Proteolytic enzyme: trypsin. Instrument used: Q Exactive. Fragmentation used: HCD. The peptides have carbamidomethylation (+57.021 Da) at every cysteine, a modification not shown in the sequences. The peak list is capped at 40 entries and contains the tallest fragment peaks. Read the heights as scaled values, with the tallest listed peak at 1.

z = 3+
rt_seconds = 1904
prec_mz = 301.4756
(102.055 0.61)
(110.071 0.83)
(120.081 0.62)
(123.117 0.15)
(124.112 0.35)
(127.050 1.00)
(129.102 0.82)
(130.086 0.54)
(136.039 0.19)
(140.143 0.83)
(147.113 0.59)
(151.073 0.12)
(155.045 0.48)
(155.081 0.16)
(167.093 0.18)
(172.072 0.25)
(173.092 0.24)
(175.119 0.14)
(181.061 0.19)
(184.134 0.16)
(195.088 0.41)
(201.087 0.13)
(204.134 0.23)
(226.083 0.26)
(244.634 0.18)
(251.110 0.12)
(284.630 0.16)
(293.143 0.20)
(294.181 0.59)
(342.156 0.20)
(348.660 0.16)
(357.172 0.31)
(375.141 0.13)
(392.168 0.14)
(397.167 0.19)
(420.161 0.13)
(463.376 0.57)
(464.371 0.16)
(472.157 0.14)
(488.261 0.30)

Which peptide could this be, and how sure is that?
GNENGHFK
Match confidence: 0.95
Other contenders: none

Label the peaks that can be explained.
Imm-E = 102.055, Imm-H = 110.071, Imm-F = 120.081, y1-H2O = 129.102, y1-NH3 = 130.086, y1 = 147.113, b2-NH3 = 155.045, b2 = 172.072, y4++ = 244.634, y5-NH3++ = 293.143, y2 = 294.181, int(GHF) = 342.156, y6-H2O++ = 357.172, y4 = 488.261

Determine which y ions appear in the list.
y1, y2 and y4.

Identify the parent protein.
Desmocollin-3 (DSC3, Q14574), residues 398 to 405.